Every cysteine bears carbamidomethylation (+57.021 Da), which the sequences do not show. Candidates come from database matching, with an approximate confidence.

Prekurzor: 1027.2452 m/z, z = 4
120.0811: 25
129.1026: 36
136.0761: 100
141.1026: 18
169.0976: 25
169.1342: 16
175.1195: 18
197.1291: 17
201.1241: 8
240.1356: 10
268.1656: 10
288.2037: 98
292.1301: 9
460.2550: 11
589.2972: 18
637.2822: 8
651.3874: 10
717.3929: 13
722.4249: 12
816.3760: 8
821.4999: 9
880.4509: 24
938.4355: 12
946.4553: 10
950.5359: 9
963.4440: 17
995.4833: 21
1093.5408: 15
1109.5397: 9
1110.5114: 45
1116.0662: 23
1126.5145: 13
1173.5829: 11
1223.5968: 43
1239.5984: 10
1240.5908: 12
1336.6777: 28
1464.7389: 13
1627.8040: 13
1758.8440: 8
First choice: APVM[+15.9949]NTWFYITYEKDPVLYMYQLLDDYKEGDLR, probability 98%
Mods: oxidation on M4; Precursor mass error: -0.3 ppm; Backbone bonds with an ion: 21 of 32; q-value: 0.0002; Precursor neutral mass: 4104.952 Da; Residues whose order the peaks leave open: A1-P2, M4-W7, T11-K14, P16-Y19, G30-D31
Fragment assignments:
120.0811: 25 [immonium F]
129.1026: 36 [unassigned]
136.0761: 100 [immonium Y]
141.1026: 18 [a2]
169.0976: 25 [b2]
169.1342: 16 [PV-CO internal]
175.1195: 18 [y1]
197.1291: 17 [PV internal]
201.1241: 8 [unassigned]
240.1356: 10 [unassigned]
268.1656: 10 [b3]
288.2037: 98 [y2]
292.1301: 9 [YQ internal]
460.2550: 11 [y4]
589.2972: 18 [y5]
637.2822: 8 [unassigned]
651.3874: 10 [unassigned]
717.3929: 13 [y6]
722.4249: 12 [unassigned]
816.3760: 8 [b7]
821.4999: 9 [unassigned]
880.4509: 24 [y7]
938.4355: 12 [b15++]
946.4553: 10 [unassigned]
950.5359: 9 [unassigned]
963.4440: 17 [b8]
995.4833: 21 [y8]
1093.5408: 15 [unassigned]
1109.5397: 9 [unassigned]
1110.5114: 45 [y9]
1116.0662: 23 [y18++]
1126.5145: 13 [b9]
1173.5829: 11 [y19++]
1223.5968: 43 [y10]
1239.5984: 10 [b10]
1240.5908: 12 [b10 isotope]
1336.6777: 28 [y11]
1464.7389: 13 [y12]
1627.8040: 13 [y13]
1758.8440: 8 [y14]

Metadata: The biological source of the sample is Homo sapiens. Sample details: strain: HEK293T; material: nuclear extract; extract: pull-down with biotinylated G4-containing core promoter DNA; treatment: TMPyP4; dose: 20 µM. Protease for the digest: trypsin. The instrument in this experiment was Orbitrap Exploris 480; ions were fragmented by HCD.